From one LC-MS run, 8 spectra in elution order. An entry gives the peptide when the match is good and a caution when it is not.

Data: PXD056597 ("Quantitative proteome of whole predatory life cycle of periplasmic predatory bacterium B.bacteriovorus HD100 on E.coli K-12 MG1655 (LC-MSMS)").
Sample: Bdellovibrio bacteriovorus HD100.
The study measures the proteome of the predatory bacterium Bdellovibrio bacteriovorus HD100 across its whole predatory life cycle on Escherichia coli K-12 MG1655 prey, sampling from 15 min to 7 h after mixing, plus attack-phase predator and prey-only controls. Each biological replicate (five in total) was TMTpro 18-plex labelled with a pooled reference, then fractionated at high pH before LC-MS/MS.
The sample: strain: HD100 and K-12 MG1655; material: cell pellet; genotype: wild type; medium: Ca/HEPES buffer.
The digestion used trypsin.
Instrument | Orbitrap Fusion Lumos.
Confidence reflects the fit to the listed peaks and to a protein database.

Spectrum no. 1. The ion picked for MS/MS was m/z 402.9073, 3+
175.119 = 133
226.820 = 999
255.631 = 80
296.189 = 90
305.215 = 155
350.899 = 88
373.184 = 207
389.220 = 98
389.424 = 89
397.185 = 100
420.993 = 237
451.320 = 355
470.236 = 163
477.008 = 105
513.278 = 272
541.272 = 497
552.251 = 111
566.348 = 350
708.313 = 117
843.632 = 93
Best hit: unidentified

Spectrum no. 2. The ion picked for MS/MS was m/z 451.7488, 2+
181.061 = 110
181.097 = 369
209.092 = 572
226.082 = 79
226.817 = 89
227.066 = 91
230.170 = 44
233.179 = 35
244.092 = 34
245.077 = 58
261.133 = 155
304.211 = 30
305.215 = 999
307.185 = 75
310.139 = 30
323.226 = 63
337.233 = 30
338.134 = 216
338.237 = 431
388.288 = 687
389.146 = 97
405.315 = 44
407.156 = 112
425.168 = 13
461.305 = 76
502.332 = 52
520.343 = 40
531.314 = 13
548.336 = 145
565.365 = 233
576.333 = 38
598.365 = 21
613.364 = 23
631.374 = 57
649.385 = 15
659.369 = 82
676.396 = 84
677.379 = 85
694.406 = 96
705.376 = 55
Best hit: no peptide assigned

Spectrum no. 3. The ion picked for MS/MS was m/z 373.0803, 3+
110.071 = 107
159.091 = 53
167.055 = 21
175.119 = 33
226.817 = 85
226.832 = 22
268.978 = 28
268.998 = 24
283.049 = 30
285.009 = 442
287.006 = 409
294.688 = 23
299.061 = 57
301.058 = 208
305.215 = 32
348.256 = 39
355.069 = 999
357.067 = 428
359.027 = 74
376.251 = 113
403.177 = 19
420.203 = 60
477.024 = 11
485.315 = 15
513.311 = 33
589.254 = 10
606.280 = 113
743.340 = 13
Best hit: no confident match

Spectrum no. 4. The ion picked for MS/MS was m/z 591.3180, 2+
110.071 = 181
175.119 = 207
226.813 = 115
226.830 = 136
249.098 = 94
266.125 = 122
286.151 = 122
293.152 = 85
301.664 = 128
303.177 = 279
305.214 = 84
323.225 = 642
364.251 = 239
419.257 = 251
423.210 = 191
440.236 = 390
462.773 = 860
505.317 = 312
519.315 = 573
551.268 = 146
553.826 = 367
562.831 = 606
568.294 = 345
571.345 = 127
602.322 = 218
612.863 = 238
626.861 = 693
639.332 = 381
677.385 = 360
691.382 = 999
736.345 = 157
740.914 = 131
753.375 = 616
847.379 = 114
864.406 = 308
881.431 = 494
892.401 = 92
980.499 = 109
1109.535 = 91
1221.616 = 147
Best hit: no confident match

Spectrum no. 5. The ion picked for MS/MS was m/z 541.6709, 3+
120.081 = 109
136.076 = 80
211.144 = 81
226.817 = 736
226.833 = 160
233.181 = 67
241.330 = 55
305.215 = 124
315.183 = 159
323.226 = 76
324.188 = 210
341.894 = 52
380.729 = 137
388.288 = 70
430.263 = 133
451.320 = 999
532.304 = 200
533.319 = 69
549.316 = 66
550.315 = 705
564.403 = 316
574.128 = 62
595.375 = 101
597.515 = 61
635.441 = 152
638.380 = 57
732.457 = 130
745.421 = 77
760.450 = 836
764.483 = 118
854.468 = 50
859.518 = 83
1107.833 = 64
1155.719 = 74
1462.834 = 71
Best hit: [TMTpro]-SGTPLVEAIK[TMTpro] [very high, 99%]
Molecular formula: C61[13C]14H129N13[15N]4O21; Calculated monoisotopic mass: 1621.9900 Da; Mass error: +0.5 ppm; Matched intensity: 57%; Backbone bonds with an ion: 6 of 9
Explained peaks:
PL internal	211.144
cleaved tag	305.215
y1	451.320
b3-18	532.304
b3	550.315
y2	564.403
y3	635.441
a5	732.457
b5	760.450
y4	764.483
b6	859.518

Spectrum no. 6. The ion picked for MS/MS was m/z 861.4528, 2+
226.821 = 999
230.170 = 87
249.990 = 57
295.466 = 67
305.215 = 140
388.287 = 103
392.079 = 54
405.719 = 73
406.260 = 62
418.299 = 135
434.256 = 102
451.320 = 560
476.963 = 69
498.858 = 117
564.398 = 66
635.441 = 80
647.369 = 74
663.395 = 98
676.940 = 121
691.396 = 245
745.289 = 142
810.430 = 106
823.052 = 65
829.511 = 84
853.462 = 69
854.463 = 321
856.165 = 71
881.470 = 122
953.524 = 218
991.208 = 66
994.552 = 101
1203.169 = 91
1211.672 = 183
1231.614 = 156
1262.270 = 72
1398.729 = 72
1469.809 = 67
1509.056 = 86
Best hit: none found

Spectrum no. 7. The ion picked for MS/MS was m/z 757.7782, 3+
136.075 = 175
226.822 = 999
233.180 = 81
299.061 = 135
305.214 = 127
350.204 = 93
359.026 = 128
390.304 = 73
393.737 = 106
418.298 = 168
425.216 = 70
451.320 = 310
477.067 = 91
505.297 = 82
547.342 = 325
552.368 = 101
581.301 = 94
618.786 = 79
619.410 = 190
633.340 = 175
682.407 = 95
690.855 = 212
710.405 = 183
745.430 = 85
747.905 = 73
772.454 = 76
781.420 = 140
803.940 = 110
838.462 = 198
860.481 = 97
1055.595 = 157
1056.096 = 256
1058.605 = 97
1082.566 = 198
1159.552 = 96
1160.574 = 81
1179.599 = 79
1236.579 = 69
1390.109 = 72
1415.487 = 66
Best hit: [TMTpro]-SFGGVRLEDDILITK[TMTpro] [high, 85%]; alternatively other [very low, 15%]
Molecular formula: C90[13C]14H173N21[15N]4O30; Calculated monoisotopic mass: 2270.3131 Da; Mass error: -0.2 ppm; Matched intensity: 20%; Backbone bonds with an ion: 6 of 14
Explained peaks:
cleaved tag	305.214
y1	451.320
y2	552.368
b9(2+)	633.340
y9(2+)	682.407
b10(2+)	690.855
b12(2+)	803.940
b13(2+)	860.481

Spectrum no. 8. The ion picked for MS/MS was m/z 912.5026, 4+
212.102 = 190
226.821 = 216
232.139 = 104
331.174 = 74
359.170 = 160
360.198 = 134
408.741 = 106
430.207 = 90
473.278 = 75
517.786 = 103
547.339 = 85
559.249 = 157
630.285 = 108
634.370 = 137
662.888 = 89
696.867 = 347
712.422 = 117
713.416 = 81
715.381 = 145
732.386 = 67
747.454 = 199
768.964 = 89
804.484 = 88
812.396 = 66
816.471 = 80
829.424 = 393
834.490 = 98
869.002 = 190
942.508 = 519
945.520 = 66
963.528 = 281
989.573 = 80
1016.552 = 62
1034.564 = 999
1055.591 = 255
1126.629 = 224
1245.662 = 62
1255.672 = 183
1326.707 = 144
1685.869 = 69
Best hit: [TMTpro]-SK[TMTpro]GNTEVVIAEIQPGAMVGEMALFDK[TMTpro] [high, 90%]
Molecular formula: C143[13C]21H271N33[15N]6O48S2; Calculated monoisotopic mass: 3645.9932 Da; Mass error: -3.3 ppm; Matched intensity: 13%; Backbone bonds with an ion: 8 of 25
Explained peaks:
b7(2+)	662.888
b8(2+)	712.422
y3	713.416
b9(2+)	768.964
b10(2+)	804.484
b11(2+)	869.002
b13(2+)	989.573
y22(2+)	1326.707